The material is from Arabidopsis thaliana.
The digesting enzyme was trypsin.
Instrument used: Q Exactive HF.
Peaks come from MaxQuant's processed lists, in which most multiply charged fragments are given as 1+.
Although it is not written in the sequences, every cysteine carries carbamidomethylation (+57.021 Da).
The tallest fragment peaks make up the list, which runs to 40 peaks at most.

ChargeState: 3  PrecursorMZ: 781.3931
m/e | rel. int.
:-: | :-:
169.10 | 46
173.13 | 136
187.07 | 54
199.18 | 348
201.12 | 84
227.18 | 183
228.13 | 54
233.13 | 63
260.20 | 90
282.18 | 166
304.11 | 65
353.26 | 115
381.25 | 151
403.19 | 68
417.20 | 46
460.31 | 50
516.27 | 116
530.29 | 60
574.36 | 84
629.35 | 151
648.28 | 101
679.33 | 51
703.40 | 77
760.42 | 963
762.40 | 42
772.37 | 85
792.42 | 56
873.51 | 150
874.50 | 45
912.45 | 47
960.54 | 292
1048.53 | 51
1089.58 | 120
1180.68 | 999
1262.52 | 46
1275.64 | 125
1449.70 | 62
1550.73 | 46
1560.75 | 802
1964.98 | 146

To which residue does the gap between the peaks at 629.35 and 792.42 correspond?
The residue mass of tyrosine (Y) is 163.06, which matches the gap of 163.07.

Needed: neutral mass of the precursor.
Neutral mass = 3 × (m/z − 1.00728) = 2341.157 Da.

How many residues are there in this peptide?
The peptide is 22 residues long.

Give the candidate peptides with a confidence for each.
IISSEVYTSSGEESLGENSLLK
Estimated probability: 99%

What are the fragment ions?
| m/z | ion |
|---|---|
| 173.13 | internal IS-CO |
| 187.07 | internal GE |
| 199.18 | a2 |
| 201.12 | internal IS |
| 227.18 | b2 |
| 260.20 | y2 |
| 304.11 | internal SSE |
| 417.20 | internal ISSE |
| 460.31 | y4 |
| 530.29 | b5 |
| 574.36 | y5 |
| 629.35 | b6 |
| 703.40 | y6 |
| 760.42 | y7 |
| 792.42 | b7 |
| 873.51 | y8 |
| 960.54 | y9 |
| 1089.58 | y10 |
| 1275.64 | y12 |
| 1449.70 | y14 |
| 1550.73 | y15 |

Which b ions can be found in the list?
b2, b5, b6 and b7.

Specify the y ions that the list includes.
y2, y4, y5, y6, y7, y8, y9, y10, y12, y14 and y15.